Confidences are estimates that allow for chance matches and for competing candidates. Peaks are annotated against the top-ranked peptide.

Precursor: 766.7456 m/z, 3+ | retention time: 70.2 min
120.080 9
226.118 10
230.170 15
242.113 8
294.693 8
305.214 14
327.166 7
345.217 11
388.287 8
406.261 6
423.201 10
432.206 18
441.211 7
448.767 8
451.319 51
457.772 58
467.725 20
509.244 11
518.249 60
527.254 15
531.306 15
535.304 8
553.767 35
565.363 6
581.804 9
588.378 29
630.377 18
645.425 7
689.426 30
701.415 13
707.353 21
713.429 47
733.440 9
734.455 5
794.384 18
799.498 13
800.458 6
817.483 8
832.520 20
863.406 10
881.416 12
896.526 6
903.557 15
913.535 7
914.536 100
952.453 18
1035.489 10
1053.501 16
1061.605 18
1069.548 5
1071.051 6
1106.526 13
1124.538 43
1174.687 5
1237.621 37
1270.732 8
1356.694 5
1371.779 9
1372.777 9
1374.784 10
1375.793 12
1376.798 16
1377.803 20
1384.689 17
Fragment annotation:
y1: 451.319
y2: 588.378
y2 2+: 294.693
y3: 689.426
y3 2+: 345.217
y4: 817.483
y5: 914.536
y5 2+: 457.772
y6: 1061.605
y6 2+: 531.306
y7: 1174.687
b1: 406.261
b2: 535.304
b4: 707.353
b5: 794.384
b6: 881.416
b7: 952.453
b8: 1053.501
b9: 1124.538
b10: 1237.621
b11: 1384.689
y4-NH3: 800.458
y5-H2O: 896.526
y5-H2O 2+: 448.767
b6-H2O: 863.406
b8-H2O: 1035.489
b9-H2O: 1106.526
a11: 1356.694
internal-PQ: 226.118
internal-PQT: 327.166
Imm-F: 120.080
tag ion: 305.214
Call: (tmtpro)-TEGDSSATALFPQTHK(tmtpro) 0.99
Modifications: a TMTpro tag on the N-terminus and a TMTpro tag on K16
Elemental formula: C88[13C]14H162N22[15N]4O33
Monoisotopic mass: 2297.2149 Da
Bond coverage: 14 of 15
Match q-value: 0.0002
Stretches of unproven order: G3-D4

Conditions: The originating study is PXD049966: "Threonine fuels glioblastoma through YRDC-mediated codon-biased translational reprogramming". Sample source (organism): Homo sapiens. The study asks how threonine and the tRNA t6A-modifying enzyme YRDC support elevated translation in glioblastoma stem cells. Proteomes of patient-derived glioblastoma stem cells grown in control or threonine-altered medium were compared using multiplexed TMTpro labelling. Cell pellets lysed in NP-40 buffer with protease and phosphatase inhibitors; 50 µg protein trypsin-digested, TMTpro labelled, fractionated, and analysed on an Orbitrap Fusion Lumos with MS2 acquisition. Sample conditions: strain: GSC456; material: glioblastoma stem cells; health: glioblastoma; fraction: 04. enzyme=trypsin. The mass spectrometer used was Orbitrap Fusion Lumos, with HCD as the fragmentation method.